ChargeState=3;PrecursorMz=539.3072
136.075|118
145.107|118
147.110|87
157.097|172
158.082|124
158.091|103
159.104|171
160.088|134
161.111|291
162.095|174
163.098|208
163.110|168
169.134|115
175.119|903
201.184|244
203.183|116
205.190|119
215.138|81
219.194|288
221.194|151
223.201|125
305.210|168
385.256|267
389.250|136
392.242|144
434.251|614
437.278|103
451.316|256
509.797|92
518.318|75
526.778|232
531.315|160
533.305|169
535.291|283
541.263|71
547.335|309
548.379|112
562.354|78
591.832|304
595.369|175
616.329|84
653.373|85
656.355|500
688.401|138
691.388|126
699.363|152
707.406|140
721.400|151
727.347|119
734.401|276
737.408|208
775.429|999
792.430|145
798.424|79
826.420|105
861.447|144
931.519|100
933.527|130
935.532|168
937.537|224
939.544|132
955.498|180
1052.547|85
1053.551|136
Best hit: [iTRAQ8plex]-ELPGGTSREPLR
Match confidence: 0.90
Lower-ranked matches: none
Mods: an iTRAQ 8-plex tag on the N-terminus
Molecular formula: C62[13C]7H118N21[15N]O22
Theoretical neutral mass: 1614.8996 Da
Precursor error: +0.1 ppm
Explained intensity: 36%
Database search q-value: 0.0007
Organism: Phaeodactylum tricornutum
Measured neutral mass: 1614.900 Da
What each peak is: 158.091: y1-NH3, 175.119: y1, 305.210: cleaved tag, 385.256: y3, 434.251: b1, 526.778: y10-NH3(2+), 533.305: prec-H2O(3+), 535.291: y10(2+), 547.335: b2, 591.832: y11(2+), 616.329: b9(2+), 653.373: y5-NH3, 656.355: b10-NH3(2+), 721.400: b11(2+), 955.498: y9-NH3, 1052.547: y10-NH3

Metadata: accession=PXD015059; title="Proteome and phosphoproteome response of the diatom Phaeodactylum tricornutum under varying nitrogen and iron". Sample: Phaeodactylum tricornutum. Sample conditions: material: cells. Digested with trypsin. MS/MS acquired on LTQ Orbitrap Velos.